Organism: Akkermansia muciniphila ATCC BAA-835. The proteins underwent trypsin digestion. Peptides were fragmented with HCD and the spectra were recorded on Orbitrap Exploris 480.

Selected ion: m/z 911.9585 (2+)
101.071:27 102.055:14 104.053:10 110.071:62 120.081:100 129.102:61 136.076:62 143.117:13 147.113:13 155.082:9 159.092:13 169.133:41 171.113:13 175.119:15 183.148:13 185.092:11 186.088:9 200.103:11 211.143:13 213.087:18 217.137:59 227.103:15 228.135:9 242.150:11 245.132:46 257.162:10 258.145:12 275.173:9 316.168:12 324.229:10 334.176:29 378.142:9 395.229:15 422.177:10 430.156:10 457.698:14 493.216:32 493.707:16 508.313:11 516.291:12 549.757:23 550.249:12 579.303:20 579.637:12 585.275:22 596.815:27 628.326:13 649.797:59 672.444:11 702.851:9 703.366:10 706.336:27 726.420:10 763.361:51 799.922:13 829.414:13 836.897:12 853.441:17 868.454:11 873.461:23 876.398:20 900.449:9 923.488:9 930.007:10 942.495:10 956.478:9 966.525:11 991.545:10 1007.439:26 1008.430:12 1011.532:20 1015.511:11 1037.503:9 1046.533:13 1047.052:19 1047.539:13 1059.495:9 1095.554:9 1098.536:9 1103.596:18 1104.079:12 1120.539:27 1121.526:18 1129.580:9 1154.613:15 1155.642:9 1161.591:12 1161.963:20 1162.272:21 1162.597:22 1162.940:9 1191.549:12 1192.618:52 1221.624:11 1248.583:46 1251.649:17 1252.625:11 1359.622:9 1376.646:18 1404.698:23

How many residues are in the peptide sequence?
Residues: 16.

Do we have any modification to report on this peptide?
Negative.

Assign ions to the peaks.
175.119 is y1 +R, 516.291 is y4 +NLN, 876.398 is y7 +NMD, 1007.439 is y8 +M, 1248.583 is y11 +GAL, 1376.646 is y12 +Q, 171.113 is b2 +GI, 334.176 is b3 +Y, 1359.622 is y12-NH3, 316.168 is b3-H2O, 143.117 is a2, 101.071 is imm Q, 104.053 is imm M, 136.076 is imm Y

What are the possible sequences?
1. GIYLQGALMNMDNLNR	0.90
Likely interfering peptide: LMAPSPIIFACANPDPEITYQDAKK (3+), giving 147.113 is y1, 245.132 is b2, 853.441 is y7, 966.525 is y8, 1192.618 is y10, 1404.698 is y12